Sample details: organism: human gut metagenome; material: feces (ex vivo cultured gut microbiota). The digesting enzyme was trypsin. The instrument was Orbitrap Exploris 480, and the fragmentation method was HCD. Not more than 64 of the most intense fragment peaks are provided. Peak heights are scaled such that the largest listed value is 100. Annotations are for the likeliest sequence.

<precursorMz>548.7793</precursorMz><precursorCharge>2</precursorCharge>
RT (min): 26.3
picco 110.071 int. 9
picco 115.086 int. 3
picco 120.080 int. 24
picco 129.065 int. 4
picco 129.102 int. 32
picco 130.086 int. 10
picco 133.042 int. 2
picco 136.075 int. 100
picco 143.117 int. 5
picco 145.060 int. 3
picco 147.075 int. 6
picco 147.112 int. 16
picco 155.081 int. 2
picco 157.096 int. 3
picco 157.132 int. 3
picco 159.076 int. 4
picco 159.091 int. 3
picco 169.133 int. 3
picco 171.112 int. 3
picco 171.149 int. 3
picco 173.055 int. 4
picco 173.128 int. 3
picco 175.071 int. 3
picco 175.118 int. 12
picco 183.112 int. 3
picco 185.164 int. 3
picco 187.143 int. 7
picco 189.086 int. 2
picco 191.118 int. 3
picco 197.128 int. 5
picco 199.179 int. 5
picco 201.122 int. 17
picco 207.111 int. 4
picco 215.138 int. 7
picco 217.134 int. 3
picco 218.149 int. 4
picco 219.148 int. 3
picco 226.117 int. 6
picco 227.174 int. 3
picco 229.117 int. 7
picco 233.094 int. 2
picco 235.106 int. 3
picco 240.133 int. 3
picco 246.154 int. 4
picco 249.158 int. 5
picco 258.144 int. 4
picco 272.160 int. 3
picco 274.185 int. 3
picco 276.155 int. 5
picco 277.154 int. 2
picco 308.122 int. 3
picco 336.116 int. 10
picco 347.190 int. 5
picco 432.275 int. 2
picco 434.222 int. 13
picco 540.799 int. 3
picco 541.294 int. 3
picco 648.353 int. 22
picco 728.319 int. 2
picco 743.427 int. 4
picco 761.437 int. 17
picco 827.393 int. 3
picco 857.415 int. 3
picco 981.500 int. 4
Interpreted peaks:
y1-H2O	129.102
y1-NH3	130.086
Imm-Y	136.075
a2	145.060
y1	147.112
internal SA	159.076
b2	173.055
internal IS-CO	173.128
internal IS-H2O	183.112
internal LT-CO	187.143
internal LT-H2O	197.128
internal IS	201.122
internal LT	215.138
internal YL-CO	249.158
y2-H2O	258.144
internal ISA	272.160
y2	276.155
internal YL	277.154
a3	308.122
b3	336.116
y3	347.190
y4	434.222
y6	648.353
y7-H2O	743.427
y7	761.437
First choice: DGYLTISAEK (very strong, 99%)
Modified residues: none
Elemental formula: C48H77N11O18
Calculated monoisotopic mass: 1095.5448 Da
Precursor error: -0.7 ppm
Bond coverage: 7 of 9